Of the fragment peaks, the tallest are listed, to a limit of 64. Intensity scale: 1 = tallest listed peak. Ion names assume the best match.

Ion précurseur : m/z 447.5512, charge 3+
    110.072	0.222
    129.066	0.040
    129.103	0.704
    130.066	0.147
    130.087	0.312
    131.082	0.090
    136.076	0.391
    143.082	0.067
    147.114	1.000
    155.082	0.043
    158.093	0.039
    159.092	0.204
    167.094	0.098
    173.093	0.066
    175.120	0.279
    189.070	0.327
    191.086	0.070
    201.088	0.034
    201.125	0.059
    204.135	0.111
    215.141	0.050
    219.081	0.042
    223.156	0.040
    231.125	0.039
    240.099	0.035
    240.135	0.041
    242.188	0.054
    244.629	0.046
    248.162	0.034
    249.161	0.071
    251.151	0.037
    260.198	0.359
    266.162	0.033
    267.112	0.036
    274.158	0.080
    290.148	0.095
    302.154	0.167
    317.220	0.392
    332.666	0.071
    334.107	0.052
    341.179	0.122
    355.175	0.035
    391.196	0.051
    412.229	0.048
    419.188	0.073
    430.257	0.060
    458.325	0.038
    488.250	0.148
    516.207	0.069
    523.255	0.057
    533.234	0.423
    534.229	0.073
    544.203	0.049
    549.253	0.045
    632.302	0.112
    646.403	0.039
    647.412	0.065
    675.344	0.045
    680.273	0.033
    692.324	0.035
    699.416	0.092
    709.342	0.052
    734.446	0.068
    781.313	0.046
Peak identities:
y1	175.120
y2	290.148
y3	419.188
y4	533.234
y5	632.302
b2	266.162
b4	523.255
b5	709.342
b5++	355.175
y1-NH3	158.093
y4-NH3	516.207
b5-NH3	692.324
imm(H)	110.072
imm(W)	159.092
Interpretation: KHEQWVNEDR [near certain, 99%]
PTMs: none
Molecular formula: C57H85N19O19
Calculated monoisotopic mass: 1339.6269 Da
Precursor mass error: +3.6 ppm
Intensity explained: 22%
Bonds covered: 7 of 9
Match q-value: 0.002
From protein: Mitotic checkpoint serine/threonine-protein kinase BUB1 (BUB1, O43683)
Position in protein: 264-273
Species: Homo sapiens

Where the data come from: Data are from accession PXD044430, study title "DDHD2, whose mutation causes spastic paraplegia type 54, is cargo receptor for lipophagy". The sample under study is from Homo sapiens. Sample conditions: strain: 293T; material: cell lysate; genotype: FLAG-DDHD2 overexpression; treatment: oleic acid; extract: anti-FLAG immunoprecipitation. Digestion of the proteins employed trypsin. The instrument in this experiment was Orbitrap Fusion Lumos; ions were fragmented by HCD.